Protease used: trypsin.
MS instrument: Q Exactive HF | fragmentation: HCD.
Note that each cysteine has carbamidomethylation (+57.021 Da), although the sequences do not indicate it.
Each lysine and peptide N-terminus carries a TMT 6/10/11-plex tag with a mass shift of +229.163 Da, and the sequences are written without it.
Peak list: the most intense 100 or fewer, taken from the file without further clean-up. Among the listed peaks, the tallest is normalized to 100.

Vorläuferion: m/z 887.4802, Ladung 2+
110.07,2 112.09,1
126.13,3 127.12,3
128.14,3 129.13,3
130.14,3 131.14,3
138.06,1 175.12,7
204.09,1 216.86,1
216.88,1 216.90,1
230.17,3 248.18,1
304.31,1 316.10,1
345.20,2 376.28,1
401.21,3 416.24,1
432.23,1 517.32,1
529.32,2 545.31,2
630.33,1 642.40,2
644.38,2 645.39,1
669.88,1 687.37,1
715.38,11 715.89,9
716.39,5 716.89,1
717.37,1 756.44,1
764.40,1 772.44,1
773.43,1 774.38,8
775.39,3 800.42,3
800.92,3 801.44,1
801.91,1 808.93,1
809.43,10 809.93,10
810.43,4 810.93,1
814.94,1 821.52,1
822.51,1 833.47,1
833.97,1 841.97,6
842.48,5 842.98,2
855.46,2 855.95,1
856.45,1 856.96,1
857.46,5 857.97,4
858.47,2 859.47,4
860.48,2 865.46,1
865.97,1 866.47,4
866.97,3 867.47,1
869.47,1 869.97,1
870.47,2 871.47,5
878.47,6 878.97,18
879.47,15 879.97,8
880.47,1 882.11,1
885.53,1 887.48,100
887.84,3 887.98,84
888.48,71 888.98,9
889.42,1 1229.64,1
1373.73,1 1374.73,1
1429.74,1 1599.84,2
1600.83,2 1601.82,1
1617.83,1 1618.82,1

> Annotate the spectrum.
175.12	y_1 +R
401.21	y_3 +PE
889.42	y_7
1229.64	y_10 +VQL
1429.74	y_12 +SI
715.38	y_12 2+
345.20	b_1 +D
432.23	b_2 +S
545.31	b_3 +I
644.38	b_4 +V
772.44	b_5 +Q
885.53	b_6 +L
1373.73	b_10
687.37	b_10 2+
1599.84	b_12 +PE
800.42	b_12 2+
517.32	a_3
878.47	precursor-H2O 2+
878.97	precursor-NH3 2+
887.48	precursor 2+
112.09	immonium R-NH3
230.17	cleaved tag
126.13	tag reporter
127.12	tag reporter
128.14	tag reporter
129.13	tag reporter
130.14	tag reporter
131.14	tag reporter
645.39	b_4 isotope
715.89	y_12 2+ isotope
716.39	y_12 2+ 2nd isotope
716.89	y_12 2+ 3rd isotope
800.92	b_12 2+ isotope
879.47	precursor-NH3 2+ isotope
879.97	precursor-NH3 2+ 2nd isotope
880.47	precursor-NH3 2+ 3rd isotope
887.98	precursor 2+ isotope
888.48	precursor 2+ 2nd isotope
1374.73	b_10 isotope
1600.83	b_12 isotope
1601.82	b_12 2nd isotope

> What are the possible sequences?
DSIVQLCTARPER (high)

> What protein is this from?
cAMP-dependent protein kinase type I-alpha regulatory subunit (Prkar1a, P09456), residues 33 to 45.

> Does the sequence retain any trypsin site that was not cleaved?
No site was missed.

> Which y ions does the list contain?
y1, y3, y7, y10 and y12.